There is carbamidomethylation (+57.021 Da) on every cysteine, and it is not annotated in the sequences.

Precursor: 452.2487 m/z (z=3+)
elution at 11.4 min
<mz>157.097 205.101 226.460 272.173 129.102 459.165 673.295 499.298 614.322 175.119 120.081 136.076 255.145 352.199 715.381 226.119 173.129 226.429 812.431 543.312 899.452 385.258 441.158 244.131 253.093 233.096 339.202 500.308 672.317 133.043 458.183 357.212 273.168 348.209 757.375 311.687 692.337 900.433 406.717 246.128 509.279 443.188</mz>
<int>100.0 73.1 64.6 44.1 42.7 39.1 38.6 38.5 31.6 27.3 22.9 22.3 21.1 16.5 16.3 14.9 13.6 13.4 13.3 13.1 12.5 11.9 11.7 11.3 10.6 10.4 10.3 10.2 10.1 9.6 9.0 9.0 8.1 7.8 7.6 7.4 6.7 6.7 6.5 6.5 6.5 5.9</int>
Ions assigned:
- 175.119: y1
- 272.173: y2
- 385.258: y3
- 499.298: y4
- 614.322: y5
- 715.381: y6
- 812.431: y7
- 406.717: y7^2
- 899.452: y8
- 543.312: b5
- 255.145: y2-NH3
- 311.687: b6-H2O^2
- 357.212: internal DKL
Proposed peptide: VDKLSPTDNLPR, high, 99%
Modifications: none
Chemical formula: C58H99N17O20
Calculated monoisotopic mass: 1353.7252 Da
Matched intensity: 29%
Bond coverage: 8 of 11
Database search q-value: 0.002
Taxon: Homo sapiens
Neutral mass: 1353.724 Da
Termini: one end was not made by the enzyme
Order taken from the database: V1-L4

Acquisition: This one is from Homo sapiens. Experimental condition: material: decellularized placental extracellular matrix. Digested with trypsin. Acquired on Orbitrap Exploris 480.